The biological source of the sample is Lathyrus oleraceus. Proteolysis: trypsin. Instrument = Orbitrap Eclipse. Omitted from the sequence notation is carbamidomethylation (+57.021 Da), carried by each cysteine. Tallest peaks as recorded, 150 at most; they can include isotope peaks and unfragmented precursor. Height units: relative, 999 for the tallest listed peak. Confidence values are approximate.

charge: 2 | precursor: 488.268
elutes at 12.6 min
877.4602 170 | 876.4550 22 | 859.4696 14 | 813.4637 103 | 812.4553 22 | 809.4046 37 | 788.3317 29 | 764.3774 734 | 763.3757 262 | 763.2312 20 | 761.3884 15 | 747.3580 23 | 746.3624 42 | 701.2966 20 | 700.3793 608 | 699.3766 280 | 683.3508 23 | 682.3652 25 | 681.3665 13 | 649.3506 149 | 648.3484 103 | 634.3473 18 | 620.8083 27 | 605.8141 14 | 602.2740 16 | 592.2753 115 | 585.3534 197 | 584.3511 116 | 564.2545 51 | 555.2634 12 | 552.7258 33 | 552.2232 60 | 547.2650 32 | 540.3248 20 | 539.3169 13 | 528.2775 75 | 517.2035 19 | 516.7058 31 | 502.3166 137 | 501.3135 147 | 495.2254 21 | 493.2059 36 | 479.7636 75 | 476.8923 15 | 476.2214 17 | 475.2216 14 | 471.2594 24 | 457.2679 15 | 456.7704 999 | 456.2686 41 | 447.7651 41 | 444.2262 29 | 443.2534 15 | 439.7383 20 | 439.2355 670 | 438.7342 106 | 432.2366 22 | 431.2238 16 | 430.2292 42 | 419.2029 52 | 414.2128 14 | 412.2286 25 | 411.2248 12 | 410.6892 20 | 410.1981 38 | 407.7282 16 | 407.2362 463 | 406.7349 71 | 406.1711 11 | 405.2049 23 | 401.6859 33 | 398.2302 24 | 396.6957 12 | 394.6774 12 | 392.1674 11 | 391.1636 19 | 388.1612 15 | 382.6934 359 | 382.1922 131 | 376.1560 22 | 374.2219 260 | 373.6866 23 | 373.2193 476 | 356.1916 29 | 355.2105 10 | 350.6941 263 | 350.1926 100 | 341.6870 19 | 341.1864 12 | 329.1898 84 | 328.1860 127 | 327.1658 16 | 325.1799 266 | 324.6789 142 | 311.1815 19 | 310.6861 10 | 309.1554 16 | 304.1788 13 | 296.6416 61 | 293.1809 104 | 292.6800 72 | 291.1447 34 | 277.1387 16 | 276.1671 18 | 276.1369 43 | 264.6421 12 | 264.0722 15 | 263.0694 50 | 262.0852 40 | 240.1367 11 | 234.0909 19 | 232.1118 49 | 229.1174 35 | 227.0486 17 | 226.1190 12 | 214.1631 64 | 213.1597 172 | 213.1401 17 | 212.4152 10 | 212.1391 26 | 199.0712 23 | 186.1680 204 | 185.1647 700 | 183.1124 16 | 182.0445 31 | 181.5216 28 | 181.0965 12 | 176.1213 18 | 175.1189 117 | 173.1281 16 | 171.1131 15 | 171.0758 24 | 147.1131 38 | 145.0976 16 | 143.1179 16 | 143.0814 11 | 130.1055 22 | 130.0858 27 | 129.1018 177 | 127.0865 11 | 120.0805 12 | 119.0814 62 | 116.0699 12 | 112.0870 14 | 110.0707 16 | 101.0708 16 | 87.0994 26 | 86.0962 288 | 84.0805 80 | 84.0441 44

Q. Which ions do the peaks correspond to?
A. 175.12: y1 +R, 276.17: y2 +T, 373.22: y3 +P, 501.31: y4 +K, 648.35: y5 +M(ox), 324.68: y5 2+, 763.38: y6 +D, 382.19: y6 2+, 876.46: y7 +L, 438.73: y7 2+, 213.16: b2 +VL, 328.19: b3 +D, 475.22: b4 +M(ox), 355.21: y3-H2O, 356.19: y3-NH3, 584.35: y5-CH4SO, 292.68: y5-CH4SO 2+, 699.38: y6-CH4SO, 350.19: y6-CH4SO 2+, 406.73: y7-CH4SO 2+, 411.22: b4-CH4SO, 539.32: b5-CH4SO, 682.37: b6-H2O, 341.69: b6-H2O 2+, 185.16: a2, 456.27: parent-CH4SO 2+, 376.16: internal LDM(ox), 391.16: internal DM(ox)K, 84.08: immonium K-NH3, 86.10: immonium L/I, 112.09: immonium R-NH3, 87.10: immonium L/I isotope, 176.12: y1 isotope, 186.17: a2 isotope, 214.16: b2 isotope, 374.22: y3 isotope, 392.17: internal DM(ox)K isotope

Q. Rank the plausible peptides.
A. VLDM(ox)KPTR
Assignment confidence: 0.99